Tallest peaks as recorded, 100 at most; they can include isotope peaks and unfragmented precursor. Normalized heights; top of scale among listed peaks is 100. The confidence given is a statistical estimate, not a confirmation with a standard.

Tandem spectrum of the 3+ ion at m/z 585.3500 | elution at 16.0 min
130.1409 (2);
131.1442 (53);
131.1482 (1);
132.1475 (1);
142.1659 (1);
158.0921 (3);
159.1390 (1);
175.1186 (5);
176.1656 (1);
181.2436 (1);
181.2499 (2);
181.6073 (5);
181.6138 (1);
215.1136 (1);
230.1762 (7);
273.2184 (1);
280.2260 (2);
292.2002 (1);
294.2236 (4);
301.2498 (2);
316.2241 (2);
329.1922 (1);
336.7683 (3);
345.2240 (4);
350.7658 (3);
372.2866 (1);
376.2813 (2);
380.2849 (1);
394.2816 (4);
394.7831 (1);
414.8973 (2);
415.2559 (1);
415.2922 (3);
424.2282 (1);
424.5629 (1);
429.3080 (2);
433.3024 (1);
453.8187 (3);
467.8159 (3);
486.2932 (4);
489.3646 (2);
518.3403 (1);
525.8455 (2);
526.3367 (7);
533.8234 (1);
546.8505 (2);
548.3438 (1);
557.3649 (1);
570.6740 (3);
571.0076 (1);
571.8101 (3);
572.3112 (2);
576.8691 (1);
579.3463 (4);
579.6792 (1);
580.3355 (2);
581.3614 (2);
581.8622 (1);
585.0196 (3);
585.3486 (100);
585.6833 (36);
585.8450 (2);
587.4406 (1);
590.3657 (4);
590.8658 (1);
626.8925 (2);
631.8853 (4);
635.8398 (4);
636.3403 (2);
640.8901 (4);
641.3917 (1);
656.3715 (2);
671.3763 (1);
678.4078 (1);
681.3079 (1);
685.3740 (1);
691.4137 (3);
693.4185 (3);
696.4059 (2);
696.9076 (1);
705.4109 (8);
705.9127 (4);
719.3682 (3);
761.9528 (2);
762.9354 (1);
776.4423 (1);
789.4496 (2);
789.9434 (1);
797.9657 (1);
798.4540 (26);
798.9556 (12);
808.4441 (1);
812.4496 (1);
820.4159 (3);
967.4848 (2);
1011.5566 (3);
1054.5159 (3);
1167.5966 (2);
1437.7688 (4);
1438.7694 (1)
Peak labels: 585.3486 precursor+++, 131.1442 reporter, 585.6833 precursor+++ 13C, 705.4109 b9++, 175.1186 y1, 394.2816 b3++, 579.3463 precursor-H2O+++, 590.3657 b7++, 345.2240 y3, 640.8901 b8++, 631.8853 b8-H2O++, 705.9127 b9++ 13C, 294.2236 b1++, 719.3682 y7, 467.8159 b4++, 350.7658 b2++, 1054.5159 y10, 820.4159 y8, 158.0921 y1-NH3, 967.4848 y9, 546.8505 b6++, 761.9528 b10++, 696.4059 b9-H2O++, 130.1409 reporter, 1167.5966 y11, 581.3614 b7-H2O++, 587.4406 b1, 696.9076 b9-H2O++ 13C, 215.1136 y2-NH3, 132.1475 reporter 13C, 518.3403 b5++, 581.8622 b7-H2O++ 13C, 131.1482 reporter, 579.6792 precursor-H2O+++ 13C, 641.3917 b8++ 13C, 590.8658 b7++ 13C, 394.7831 b3++ 13C
Top hit: [+229.1629]-K[+229.1629]LSFTGSTEIGR - 99%
Modified residues: a TMT 6/10/11-plex tag on the N-terminus and a TMT 6/10/11-plex tag on K1
Matched intensity: 64%
Bonds covered: 11 of 11
From protein: Succinate-semialdehyde dehydrogenase [NADP(+)] GabD (gabD, P25526)
Protein positions: 228-239
Protein's organism: Escherichia coli
Order not fixed by the main ion series: none

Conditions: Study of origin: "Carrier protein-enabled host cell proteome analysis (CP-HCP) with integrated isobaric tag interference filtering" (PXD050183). This one is from Escherichia coli. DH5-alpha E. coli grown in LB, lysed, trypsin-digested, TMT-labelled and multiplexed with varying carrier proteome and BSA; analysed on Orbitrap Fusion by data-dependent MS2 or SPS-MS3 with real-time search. The sample: strain: DH5-alpha; material: cell lysate digest; medium: LB broth. Proteolysis was carried out with trypsin. Note that the data were acquired on Orbitrap Fusion with HCD fragmentation.